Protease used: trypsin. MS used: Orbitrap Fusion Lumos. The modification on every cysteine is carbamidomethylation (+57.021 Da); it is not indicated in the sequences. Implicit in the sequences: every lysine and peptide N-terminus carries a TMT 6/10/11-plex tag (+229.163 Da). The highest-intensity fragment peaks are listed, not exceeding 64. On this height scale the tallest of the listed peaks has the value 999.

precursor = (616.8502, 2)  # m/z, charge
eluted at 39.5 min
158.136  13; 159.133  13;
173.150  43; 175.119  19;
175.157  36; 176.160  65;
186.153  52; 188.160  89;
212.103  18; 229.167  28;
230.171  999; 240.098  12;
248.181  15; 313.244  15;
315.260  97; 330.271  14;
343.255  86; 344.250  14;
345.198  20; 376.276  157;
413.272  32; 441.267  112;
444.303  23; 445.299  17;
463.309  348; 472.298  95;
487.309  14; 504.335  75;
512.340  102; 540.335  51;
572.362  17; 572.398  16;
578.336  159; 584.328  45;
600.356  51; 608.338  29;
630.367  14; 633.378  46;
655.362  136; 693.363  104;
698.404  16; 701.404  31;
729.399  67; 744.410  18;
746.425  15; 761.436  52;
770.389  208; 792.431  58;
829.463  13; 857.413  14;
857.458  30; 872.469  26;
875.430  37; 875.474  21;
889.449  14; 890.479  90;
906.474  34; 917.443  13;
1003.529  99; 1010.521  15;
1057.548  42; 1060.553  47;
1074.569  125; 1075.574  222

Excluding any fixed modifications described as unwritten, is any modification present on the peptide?
None.

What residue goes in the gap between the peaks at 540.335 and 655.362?
A difference of 115.027 is observed; it matches aspartate (D), residue mass 115.027.

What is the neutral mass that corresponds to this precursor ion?
1231.686 Da, from (m/z − 1.00728) × 2.

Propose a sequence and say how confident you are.
1. PNVDDSK	confident

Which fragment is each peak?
[(376.276, "y1"), (463.309, "y2"), (578.336, "y3"), (693.363, "y4"), (792.431, "y5"), (906.474, "y6"), (441.267, "b2"), (540.335, "b3"), (655.362, "b4"), (770.389, "b5"), (857.413, "b6"), (445.299, "y2-18"), (889.449, "y6-17"), (413.272, "a2"), (512.340, "a3"), (608.338, "prec-17^2"), (230.171, "intact tag")]

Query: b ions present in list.
b2, b3, b4, b5 and b6.

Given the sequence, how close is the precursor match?
A theoretical m/z of 616.8480 puts the error at +3.6 ppm.

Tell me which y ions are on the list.
y1, y2, y3, y4, y5 and y6.

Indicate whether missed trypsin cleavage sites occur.
No.